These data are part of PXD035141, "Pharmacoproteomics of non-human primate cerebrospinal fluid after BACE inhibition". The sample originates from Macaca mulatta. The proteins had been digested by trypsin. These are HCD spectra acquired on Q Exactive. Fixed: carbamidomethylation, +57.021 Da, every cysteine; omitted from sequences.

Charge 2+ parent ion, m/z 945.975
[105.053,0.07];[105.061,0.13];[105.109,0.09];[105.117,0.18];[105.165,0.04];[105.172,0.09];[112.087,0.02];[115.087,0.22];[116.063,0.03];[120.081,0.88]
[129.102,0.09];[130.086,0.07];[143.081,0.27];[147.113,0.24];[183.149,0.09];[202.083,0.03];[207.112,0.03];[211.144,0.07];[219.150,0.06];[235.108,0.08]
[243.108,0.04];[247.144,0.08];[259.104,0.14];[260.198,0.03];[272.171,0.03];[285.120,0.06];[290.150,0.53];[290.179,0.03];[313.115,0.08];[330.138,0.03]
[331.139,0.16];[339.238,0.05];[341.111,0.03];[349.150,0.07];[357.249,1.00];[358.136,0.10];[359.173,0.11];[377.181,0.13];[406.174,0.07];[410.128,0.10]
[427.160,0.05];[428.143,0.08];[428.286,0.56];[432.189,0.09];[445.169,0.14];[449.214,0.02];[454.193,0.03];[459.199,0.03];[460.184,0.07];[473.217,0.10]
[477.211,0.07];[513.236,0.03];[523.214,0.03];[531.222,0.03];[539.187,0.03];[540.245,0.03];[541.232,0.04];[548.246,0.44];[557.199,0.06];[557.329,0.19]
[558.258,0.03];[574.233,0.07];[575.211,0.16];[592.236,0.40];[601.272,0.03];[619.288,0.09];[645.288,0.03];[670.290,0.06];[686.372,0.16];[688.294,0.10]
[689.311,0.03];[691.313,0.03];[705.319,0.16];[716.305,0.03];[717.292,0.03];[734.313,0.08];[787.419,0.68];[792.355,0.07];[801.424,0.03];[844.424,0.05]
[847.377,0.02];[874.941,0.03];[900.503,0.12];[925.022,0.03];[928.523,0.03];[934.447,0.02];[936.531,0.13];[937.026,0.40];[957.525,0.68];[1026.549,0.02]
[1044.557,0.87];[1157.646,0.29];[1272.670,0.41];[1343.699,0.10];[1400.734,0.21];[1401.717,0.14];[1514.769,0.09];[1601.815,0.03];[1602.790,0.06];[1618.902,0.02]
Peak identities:
ion	m/z
y1	147.113
y2	260.198
y3	357.249
y4	428.286
y5	557.329
y6	686.372
y7	787.419
y8	900.503
y9	957.525
y10	1044.557
y11	1157.646
y12	1272.670
y13	1343.699
y14	1400.734
y15	1514.769
y16	1601.815
y17++	874.941
b1	143.081
b2	290.150
b3	377.181
b5	548.246
b6	619.288
b7	734.313
y1-H2O	129.102
y1-NH3	130.086
y3-H2O	339.238
y10-H2O	1026.549
b3-H2O	359.173
b4-H2O	473.217
b5-NH3	531.222
b6-H2O	601.272
b7-H2O	716.305
a1	115.087
internal PL-CO	183.149
internal SN	202.083
internal FS-CO	207.112
internal PL	211.144
internal FS	235.108
internal NGA	243.108
internal SNG	259.104
internal FSN-H2O	331.139
internal FSN	349.150
internal NGAD	358.136
internal FSNG	406.174
imm(F)	120.081
ID: [Carbamyl]-VFSNGADLSGITEEAPLK
Estimated probability: 0.85
Molecular formula: C82H131N21O30; Monoisotopic mass: 1889.9371 Da; Share of listed intensity explained: 71%; Cleavages seen: 17 of 17; Order not shown by the fragments: none